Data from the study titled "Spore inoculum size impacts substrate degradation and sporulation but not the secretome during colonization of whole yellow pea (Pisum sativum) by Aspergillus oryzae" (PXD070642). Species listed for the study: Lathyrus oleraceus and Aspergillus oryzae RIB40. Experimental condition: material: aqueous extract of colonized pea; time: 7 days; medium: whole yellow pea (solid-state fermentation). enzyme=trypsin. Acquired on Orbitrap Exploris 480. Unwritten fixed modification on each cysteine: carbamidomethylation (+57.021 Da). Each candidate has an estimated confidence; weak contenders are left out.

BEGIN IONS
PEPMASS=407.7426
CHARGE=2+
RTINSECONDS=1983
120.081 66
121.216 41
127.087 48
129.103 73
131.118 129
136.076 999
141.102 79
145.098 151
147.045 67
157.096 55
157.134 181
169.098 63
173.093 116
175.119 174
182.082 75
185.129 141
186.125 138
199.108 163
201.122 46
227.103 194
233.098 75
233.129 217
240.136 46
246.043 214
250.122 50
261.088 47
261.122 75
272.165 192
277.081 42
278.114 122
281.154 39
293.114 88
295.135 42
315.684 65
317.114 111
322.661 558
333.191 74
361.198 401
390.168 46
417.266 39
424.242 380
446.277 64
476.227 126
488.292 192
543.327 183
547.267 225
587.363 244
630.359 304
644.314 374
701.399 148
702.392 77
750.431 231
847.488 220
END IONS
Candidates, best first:
1. IASPLTGR - 0.99
Elemental formula: C35H63N11O11; Calculated mass: 813.4709 Da; Explained intensity: 18%; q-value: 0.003; Source protein: DNA, SC038 (AO090038000337, Q2U2S6); Protein positions: 724-731; Organism: Aspergillus oryzae
Peak annotations: y_6 (630.359), b_3 (272.165), y_5 (543.327), a_2 (157.134), y_1 (175.119), y_7 (701.399), b_2 (185.129), y_3 (333.191), y_6^2 (315.684), y_4 (446.277)